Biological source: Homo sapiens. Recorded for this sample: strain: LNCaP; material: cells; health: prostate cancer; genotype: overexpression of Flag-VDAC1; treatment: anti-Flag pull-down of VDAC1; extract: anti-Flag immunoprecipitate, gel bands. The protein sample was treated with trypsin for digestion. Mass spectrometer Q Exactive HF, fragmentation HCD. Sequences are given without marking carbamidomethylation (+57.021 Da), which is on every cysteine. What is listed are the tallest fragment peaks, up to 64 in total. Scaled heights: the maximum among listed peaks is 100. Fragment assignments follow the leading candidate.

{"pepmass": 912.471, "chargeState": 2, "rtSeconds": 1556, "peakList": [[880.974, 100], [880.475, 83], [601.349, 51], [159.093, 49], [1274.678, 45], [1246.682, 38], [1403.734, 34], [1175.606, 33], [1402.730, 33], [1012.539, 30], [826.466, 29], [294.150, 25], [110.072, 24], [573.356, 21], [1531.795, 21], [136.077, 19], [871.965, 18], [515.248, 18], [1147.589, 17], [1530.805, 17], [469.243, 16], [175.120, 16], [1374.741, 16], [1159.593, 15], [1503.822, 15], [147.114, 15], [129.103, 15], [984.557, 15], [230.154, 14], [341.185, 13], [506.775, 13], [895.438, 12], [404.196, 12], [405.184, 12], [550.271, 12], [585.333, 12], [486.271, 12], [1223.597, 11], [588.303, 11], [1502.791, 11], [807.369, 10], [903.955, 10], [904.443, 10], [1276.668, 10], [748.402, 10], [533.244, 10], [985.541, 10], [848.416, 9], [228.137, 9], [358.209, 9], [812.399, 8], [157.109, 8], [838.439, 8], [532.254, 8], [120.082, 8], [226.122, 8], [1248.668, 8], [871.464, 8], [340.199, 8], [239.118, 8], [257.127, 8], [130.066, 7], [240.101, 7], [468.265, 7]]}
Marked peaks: {"880.974": "precursor-CH4SO^2 isotope", "880.475": "precursor-CH4SO^2", "601.349": "b5", "159.093": "imm W", "1274.678": "b10", "1246.682": "a10", "1403.734": "b11 isotope", "1175.606": "b9", "1402.730": "b11", "1012.539": "b8", "826.466": "b7", "294.150": "y2", "573.356": "a5", "136.077": "imm Y", "1530.805": "b12", "1374.741": "a11", "1159.593": "y9-CH4SO", "147.114": "y1", "129.103": "y1-H2O", "230.154": "y2-CH4SO", "506.775": "b8^2", "404.196": "y3-H2O", "405.184": "y3-NH3", "550.271": "y4", "486.271": "y4-CH4SO", "1223.597": "y9", "588.303": "b9^2", "1502.791": "a12", "903.955": "precursor-NH3^2", "748.402": "y6-CH4SO", "533.244": "y4-NH3", "358.209": "y3-CH4SO", "812.399": "y6", "120.082": "imm F"}
Candidate: RPTFVPQWYVQQM(ox)K, probability 99%
PTMs: oxidation on M13
Chemical formula: C85H126N22O21S
Monoisotopic mass: 1822.9189 Da
Matched intensity: 70%
Measured neutral mass: 1822.927 Da
Order not fixed by the main ion series: R1-V5, P6-Q7